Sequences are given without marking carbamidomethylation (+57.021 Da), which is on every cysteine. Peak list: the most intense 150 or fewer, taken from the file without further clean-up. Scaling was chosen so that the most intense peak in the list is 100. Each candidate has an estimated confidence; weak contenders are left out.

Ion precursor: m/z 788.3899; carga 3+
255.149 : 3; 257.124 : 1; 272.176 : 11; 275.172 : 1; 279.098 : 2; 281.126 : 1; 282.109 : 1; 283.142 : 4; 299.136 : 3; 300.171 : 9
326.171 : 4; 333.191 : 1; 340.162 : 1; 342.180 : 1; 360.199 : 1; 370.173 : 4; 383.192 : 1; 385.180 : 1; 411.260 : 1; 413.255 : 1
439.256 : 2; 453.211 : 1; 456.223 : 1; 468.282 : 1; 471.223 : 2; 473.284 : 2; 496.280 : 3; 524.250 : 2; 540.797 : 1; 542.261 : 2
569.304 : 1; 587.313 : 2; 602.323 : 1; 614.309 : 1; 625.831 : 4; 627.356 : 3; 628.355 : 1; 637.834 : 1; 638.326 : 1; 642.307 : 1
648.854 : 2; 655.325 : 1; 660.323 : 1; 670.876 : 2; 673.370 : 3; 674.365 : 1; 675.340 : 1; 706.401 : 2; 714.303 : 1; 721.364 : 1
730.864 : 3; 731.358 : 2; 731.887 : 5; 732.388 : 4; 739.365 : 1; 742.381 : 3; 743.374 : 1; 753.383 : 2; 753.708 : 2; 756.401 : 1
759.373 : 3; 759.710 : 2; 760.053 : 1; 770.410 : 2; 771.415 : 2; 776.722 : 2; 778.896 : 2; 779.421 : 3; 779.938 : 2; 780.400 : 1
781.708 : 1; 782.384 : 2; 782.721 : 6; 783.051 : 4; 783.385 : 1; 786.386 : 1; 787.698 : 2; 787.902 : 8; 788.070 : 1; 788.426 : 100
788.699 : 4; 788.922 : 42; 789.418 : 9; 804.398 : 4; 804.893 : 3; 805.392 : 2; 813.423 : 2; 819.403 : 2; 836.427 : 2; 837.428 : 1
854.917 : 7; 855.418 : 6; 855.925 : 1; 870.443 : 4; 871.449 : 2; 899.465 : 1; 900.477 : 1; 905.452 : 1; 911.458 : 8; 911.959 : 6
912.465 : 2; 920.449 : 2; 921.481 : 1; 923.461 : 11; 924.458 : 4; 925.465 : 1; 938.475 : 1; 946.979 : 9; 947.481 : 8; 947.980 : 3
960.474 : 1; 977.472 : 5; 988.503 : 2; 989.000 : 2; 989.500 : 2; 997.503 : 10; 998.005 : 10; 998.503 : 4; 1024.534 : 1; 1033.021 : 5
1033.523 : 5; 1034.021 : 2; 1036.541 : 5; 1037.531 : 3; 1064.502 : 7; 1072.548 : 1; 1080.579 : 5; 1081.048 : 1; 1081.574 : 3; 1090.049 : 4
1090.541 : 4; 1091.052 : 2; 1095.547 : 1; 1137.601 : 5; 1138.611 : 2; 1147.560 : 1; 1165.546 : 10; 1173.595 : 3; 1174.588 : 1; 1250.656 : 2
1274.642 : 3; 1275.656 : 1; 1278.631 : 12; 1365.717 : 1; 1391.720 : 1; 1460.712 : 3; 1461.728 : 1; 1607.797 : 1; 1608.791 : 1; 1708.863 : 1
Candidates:
1. SPNATALTFGETHLSYAELNAR | 0.99
Mods: none
Bonds covered: 18 of 21
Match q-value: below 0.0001
Residues the ladder does not order: S1-P2, N20-R22
Assigned peaks: [(281.126, "b_3-H2O+"), (282.109, "b_3-NH3+"), (283.142, "internal-PNA"), (299.136, "b_3+"), (342.180, "a_4+"), (360.199, "y_3+"), (370.173, "b_4+"), (453.211, "b_5-H2O+"), (471.223, "b_5+"), (473.284, "y_4+"), (524.250, "b_6-H2O+"), (542.261, "b_6+"), (587.313, "y_10++"), (602.323, "y_5+"), (637.834, "y_11++"), (638.326, "b_7-NH3+"), (655.325, "b_13-H2O++"), (673.370, "y_6+"), (730.864, "y_13++"), (739.365, "b_8-NH3+"), (756.401, "b_8+"), (782.384, "precursor-H2O+++"), (782.721, "precursor-NH3+++"), (783.051, "precursor-NH3+++ M+1"), (783.385, "precursor-NH3+++ M+2"), (804.398, "y_14++"), (804.893, "y_14++ M+1"), (805.392, "y_14++ M+2"), (819.403, "y_7-NH3+"), (836.427, "y_7+"), (837.428, "y_7+ M+1"), (854.917, "y_15++"), (855.418, "y_15++ M+1"), (855.925, "y_15++ M+2"), (905.452, "y_8-H2O+"), (911.458, "y_16++"), (911.959, "y_16++ M+1"), (912.465, "y_16++ M+2"), (923.461, "y_8+"), (924.458, "y_8+ M+1"), (925.465, "y_8+ M+2"), (938.475, "y_17-NH3++"), (946.979, "y_17++"), (947.481, "y_17++ M+1"), (947.980, "y_17++ M+2"), (960.474, "b_10+"), (988.503, "y_18-H2O++"), (989.000, "y_18-H2O++ M+1"), (989.500, "y_18-H2O++ M+2"), (997.503, "y_18++"), (998.005, "y_18++ M+1"), (998.503, "y_18++ M+2"), (1033.021, "y_19++"), (1033.523, "y_19++ M+1"), (1034.021, "y_19++ M+2"), (1036.541, "y_9+"), (1081.048, "y_20-H2O++"), (1090.049, "y_20++"), (1090.541, "y_20++ M+1"), (1091.052, "y_20++ M+2"), (1173.595, "y_10+"), (1174.588, "y_10+ M+1"), (1274.642, "y_11+"), (1275.656, "y_11+ M+1"), (1460.712, "y_13+"), (1461.728, "y_13+ M+1"), (1607.797, "y_14+"), (1608.791, "y_14+ M+1"), (1708.863, "y_15+")]

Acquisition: organism=Myxococcus xanthus. Conditions of this sample: material: cells; treatment: biotin 100 µM and cephalexin 35 µg/ml; time: 4 h; medium: 1% CTT liquid medium; extract: streptavidin enrichment of biotinylated proteins, on-bead tryptic digest. Proteins were subjected to digestion with trypsin. Fragmentation was carried out by HCD, with Orbitrap Exploris 480 as the instrument.